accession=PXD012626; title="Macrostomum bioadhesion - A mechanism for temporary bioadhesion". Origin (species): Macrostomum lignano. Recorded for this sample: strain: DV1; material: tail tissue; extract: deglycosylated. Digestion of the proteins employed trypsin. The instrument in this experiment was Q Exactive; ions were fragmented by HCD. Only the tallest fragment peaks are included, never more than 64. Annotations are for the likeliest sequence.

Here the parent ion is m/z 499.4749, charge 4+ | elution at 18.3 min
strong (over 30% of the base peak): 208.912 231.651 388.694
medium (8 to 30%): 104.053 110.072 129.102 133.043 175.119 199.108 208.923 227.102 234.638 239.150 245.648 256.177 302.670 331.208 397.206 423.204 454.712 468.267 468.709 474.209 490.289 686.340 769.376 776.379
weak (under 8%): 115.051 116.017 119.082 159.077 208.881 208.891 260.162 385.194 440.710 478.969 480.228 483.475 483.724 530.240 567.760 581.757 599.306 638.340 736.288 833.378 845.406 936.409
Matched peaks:
104.053  imm. M
110.072  imm. H
115.051  internal GG
133.043  imm. C(cam)
175.119  y1
199.108  internal PE-CO
227.102  internal PE
234.638  y4²⁺
239.150  b2-NH3
245.648  b4²⁺
256.177  b2
302.670  b6²⁺
331.208  y3
388.694  b8²⁺
468.267  y4
468.709  b9²⁺
483.475  parent-CH4SO⁴⁺
483.724  parent-CH4SO⁴⁺ 13C
490.289  b4
530.240  y9²⁺
581.757  b11²⁺
599.306  y5
686.340  y6
769.376  y7-CH4SO
776.379  b8
833.378  y7
936.409  b9
Best hit: VRPHGGGDC(cam)PEM(ox)SMHGVR
Probability: 0.99
Modifications: carbamidomethylation on C9 and oxidation on M12 | Elemental formula: C79H127N29O26S3 | Calculated mass: 1993.8669 Da | Matched intensity: 57% | Bond coverage: 11 of 17 | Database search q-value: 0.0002 | Neutral mass: 1993.870 Da | Stretches of unproven order: V1-R2, P3-H4, G7-D8, P10-E11, G16-V17